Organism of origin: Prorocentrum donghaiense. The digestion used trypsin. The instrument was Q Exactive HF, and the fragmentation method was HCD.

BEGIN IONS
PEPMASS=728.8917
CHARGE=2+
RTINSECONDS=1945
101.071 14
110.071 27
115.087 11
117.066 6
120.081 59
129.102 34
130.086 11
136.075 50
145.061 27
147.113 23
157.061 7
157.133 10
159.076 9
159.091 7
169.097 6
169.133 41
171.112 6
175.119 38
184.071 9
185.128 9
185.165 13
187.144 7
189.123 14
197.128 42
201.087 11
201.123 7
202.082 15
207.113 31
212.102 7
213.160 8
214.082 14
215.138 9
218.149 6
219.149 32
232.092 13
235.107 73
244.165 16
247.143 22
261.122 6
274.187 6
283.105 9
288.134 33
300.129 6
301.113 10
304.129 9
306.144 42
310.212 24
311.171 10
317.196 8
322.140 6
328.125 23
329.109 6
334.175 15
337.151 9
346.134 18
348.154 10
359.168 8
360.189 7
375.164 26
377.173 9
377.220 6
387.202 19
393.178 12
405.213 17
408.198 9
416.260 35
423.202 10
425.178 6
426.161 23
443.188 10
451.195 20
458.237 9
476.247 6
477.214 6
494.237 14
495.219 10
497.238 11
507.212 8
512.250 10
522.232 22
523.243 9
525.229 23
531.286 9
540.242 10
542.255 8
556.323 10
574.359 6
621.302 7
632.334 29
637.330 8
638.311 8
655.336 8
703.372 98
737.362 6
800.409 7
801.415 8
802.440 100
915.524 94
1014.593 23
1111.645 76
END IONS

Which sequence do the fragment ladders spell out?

The precursor m/z of 728.8917 at charge 2+ translates to a neutral mass of 1455.769 Da.

Take water plus a proton (19.018) as the start and read the y series from the C-terminus:
y1 175.119: +156.101 = R
y3 317.196: +142.077 = possibly A + A
y4 416.260: +99.064 = V
y5 531.286: +115.026 = D
y6 632.334: +101.048 = T
y7 703.372: +71.038 = A
y8 802.440: +99.068 = V
y9 915.524: +113.084 = L/I
y10 1014.593: +99.069 = V
y11 1111.645: +97.052 = P
Step from the last y ion to MH+: 345.13 = residues left unassigned

b fragments, read from the N-terminus, starting with one proton (1.007):
b2 145.061: +144.054 = a gap that could be G + S
b3 232.092: +87.031 = S
b4 346.134: +114.042 = N
b5 443.188: +97.054 = P
b6 542.255: +99.067 = V
b7 655.336: +113.081 = L/I

What the steps support is [gap 144.054]SNPVLVATDV[gap 142.077]R; they leave the rest open. L is written for L/I.

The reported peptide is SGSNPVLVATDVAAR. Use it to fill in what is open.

- SG: calculated 144.053, observed 144.054
- AA: calculated 142.074, observed 142.077
The whole peptide comes to 1455.768 Da, against 1455.769 measured.

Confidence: 0.99
Peak assignments: 802.440 y8, 703.372 y7, 915.524 y9, 1111.645 y11, 175.119 y1, 416.260 y4, 632.334 y6, 145.061 b2, 310.212 PVL internal, 328.125 b4-H2O, 426.161 b5-NH3, 525.229 b6-NH3, 1014.593 y10, 346.134 b4, 214.082 b3-H2O, 232.092 b3, 443.188 b5, 311.171 NPV internal, 556.323 y11(2+), 531.286 y5, 638.311 b7-NH3, 655.336 b7, 637.330 b7-H2O, 317.196 y3, 542.255 b6, 329.109 b4-NH3, 425.178 b5-H2O, 117.066 a2